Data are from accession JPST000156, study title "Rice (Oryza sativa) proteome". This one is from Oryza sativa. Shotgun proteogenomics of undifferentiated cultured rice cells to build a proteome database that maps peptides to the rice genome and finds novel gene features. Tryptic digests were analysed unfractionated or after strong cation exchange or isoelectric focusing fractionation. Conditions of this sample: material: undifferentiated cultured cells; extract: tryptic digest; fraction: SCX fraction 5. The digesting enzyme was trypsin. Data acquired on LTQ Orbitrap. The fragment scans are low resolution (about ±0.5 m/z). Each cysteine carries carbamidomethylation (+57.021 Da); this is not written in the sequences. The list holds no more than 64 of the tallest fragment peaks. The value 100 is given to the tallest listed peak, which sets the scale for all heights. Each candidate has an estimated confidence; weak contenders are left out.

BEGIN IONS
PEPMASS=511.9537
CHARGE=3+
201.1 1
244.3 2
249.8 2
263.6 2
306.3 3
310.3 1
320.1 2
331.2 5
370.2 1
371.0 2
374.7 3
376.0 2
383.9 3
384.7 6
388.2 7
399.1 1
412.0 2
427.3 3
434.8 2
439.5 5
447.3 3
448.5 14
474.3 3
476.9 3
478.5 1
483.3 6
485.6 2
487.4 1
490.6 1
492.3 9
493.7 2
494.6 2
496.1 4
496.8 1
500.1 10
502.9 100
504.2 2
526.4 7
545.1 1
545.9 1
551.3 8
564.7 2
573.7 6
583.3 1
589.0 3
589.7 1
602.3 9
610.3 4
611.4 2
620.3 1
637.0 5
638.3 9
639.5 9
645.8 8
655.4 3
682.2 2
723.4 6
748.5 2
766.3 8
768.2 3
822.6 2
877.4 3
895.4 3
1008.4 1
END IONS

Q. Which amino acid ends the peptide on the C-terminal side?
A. The residue is lysine (K).

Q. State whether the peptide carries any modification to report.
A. None.

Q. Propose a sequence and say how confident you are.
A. GRNVVIEQSYGSPK - 99%

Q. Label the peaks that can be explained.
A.
* 244.3 = y(2)
* 331.2 = y(3)
* 383.9 = y(7)(2+)
* 384.7 = b(7)(2+)
* 388.2 = y(4)
* 427.3 = b(4)
* 448.5 = y(8)(2+)
* 492.3 = b(9)(2+)
* 526.4 = b(5)
* 551.3 = y(5)
* 573.7 = b(10)(2+)
* 602.3 = b(11)(2+)
* 638.3 = y(6)
* 645.8 = b(12)(2+)
* 766.3 = y(7)
* 877.4 = y(8)-H2O
* 895.4 = y(8)